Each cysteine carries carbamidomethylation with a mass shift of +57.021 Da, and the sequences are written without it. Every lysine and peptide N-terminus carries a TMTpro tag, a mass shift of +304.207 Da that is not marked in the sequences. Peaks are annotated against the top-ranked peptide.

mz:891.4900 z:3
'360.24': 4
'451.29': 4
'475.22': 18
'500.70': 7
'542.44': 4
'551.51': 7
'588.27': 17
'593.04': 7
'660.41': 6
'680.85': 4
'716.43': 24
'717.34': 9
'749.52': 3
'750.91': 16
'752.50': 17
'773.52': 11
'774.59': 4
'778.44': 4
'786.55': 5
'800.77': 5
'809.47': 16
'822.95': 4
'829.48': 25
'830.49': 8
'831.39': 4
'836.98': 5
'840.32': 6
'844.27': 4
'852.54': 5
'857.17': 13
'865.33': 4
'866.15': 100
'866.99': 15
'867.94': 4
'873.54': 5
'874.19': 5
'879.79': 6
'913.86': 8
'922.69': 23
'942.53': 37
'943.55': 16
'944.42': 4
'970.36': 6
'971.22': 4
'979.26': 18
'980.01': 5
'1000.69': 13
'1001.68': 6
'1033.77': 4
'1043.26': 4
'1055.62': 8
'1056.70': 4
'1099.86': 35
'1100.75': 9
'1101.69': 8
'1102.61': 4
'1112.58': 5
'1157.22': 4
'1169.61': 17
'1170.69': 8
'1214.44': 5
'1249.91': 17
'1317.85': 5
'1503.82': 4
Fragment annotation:
- y3, 360.24
- y4, 475.22
- y5, 588.27
- y6, 716.43
- y7, 829.48
- y8, 942.53
- y9, 1055.62
- y10, 1169.61
- y14++, 786.55
- y15++, 836.98
- b3, 660.41
- b4, 773.52
- b6, 1000.69
- b7, 1101.69
- b9, 1317.85
- b11, 1503.82
- b11++, 752.50
- b12++, 809.47
- b13++, 866.15
- b14++, 922.69
- b15++, 979.26
- b16++, 1043.26
- b17++, 1099.86
- b18++, 1157.22
- b20++, 1249.91
- b13-H2O++, 857.17
- y6 M+1, 717.34
- b4 M+1, 774.59
- y7 M+1, 830.49
- y8 M+1, 943.55
- b6 M+1, 1001.68
- y9 M+1, 1056.70
- b7 M+1, 1102.61
- y10 M+1, 1170.69
Leading candidate: NQILNLTTDN[Deamidated]ANILLQIDNAR
Probability correct: 0.85
Could also be: something else, probability 0.15
Mods: deamidation on N10
Theoretical neutral mass: 2671.4465 Da
Backbone bonds with an ion: 14 of 20
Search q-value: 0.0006
Protein: Keratin, type I cytoskeletal 10 (KRT10, P13645)
Location: 208-228
Organism: Homo sapiens
Measured neutral mass: 2671.448 Da
Order not fixed by the main ion series: N1-I3, N5-L6, T8-D9, N10-A11, N19-A20

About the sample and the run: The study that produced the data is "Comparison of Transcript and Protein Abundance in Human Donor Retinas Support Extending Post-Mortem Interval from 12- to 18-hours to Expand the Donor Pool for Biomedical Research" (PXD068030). The specimen is from Homo sapiens. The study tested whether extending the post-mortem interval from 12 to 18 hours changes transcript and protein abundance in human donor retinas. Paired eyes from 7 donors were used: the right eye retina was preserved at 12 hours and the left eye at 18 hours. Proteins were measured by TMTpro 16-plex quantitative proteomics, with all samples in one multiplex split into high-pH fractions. Protease for the digest: trypsin. MS2 spectra: CID, acquired on Orbitrap Eclipse. Expect fragment mass errors of up to 0.5 m/z.